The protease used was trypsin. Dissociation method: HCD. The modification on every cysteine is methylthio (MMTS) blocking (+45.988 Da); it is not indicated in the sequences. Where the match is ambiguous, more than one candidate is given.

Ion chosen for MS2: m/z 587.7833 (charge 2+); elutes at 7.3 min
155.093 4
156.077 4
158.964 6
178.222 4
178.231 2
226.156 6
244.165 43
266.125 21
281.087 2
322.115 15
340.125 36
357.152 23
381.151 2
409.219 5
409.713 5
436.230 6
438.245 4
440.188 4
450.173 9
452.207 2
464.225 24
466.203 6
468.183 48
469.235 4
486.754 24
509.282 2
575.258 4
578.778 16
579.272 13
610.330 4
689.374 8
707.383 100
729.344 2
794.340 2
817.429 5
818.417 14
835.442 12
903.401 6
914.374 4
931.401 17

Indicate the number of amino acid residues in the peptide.
Residue count: 11.

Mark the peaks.
y_2-H2O = 226.156 | y_2 = 244.165 | int HQ = 266.125 | b_3-H2O = 322.115 | b_3 = 340.125 | int DHQ = 381.151 | y_8-H2O^2 = 409.219 | y_8-NH3^2 = 409.713 | y_4 = 438.245 | a_4 = 440.188 | b_4-H2O = 450.173 | int HQPT = 464.225 | b_9^2 = 466.203 | b_4 = 468.183 | y_9^2 = 486.754 | y_5 = 509.282 | precursor-H2O^2 = 578.778 | precursor-NH3^2 = 579.272 | y_6 = 610.330 | y_7-H2O = 689.374 | y_7 = 707.383 | b_8 = 794.340 | y_8-H2O = 817.429 | y_8-NH3 = 818.417 | y_8 = 835.442 | a_9 = 903.401 | b_9-NH3 = 914.374 | b_9 = 931.401

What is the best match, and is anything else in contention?
SDHQPTAGHPK [99%]

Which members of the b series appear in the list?
b3, b4, b8 and b9.

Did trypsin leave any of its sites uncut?
No, none.

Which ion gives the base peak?
mz=707.383; ion=y_7; description=the last 7 residues (PTAGHPK), charge 1+